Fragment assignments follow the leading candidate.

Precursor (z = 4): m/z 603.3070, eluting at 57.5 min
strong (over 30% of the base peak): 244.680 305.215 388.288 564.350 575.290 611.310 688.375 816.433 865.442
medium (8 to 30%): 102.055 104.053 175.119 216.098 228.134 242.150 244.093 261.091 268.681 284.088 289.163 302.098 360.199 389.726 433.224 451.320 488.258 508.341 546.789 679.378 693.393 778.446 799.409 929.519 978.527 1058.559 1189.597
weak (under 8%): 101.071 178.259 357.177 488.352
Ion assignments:
101.07: imm(Q)
102.06: imm(E)
104.05: imm(M)
175.12: y1
216.10: SQ internal
228.13: LN internal
242.15: IQ internal
244.09: NE internal
261.09: ME internal
284.09: EGD-H2O internal
289.16: y2
302.10: EGD internal
305.22: intact tag
357.18: LNE internal
360.20: y3
433.22: b5++
488.26: y4
546.79: b7++
564.35: b2
575.29: y5
611.31: b8++
688.38: y6
693.39: b3
799.41: y7-NH3
816.43: y7
865.44: b5
929.52: y8
978.53: b6
1058.56: y9
1189.60: y10
Ranked matches:
  K[+304.2071]MEGDLNEMEIQLSQANR (99%)
Modified residues: a TMTpro tag on K1
Molecular formula: C93[13C]7H169N27[15N]2O35S2
Theoretical neutral mass: 2409.1953 Da
Mass error: +1.5 ppm
Intensity explained: 78%
Cleavages seen: 15 of 17

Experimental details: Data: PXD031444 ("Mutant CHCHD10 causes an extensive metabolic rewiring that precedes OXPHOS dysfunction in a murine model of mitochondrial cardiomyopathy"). Sample species: Mus musculus. Experimental condition: material: heart. Proteins were digested with trypsin. Fragmentation: HCD; instrument: Orbitrap Fusion Lumos.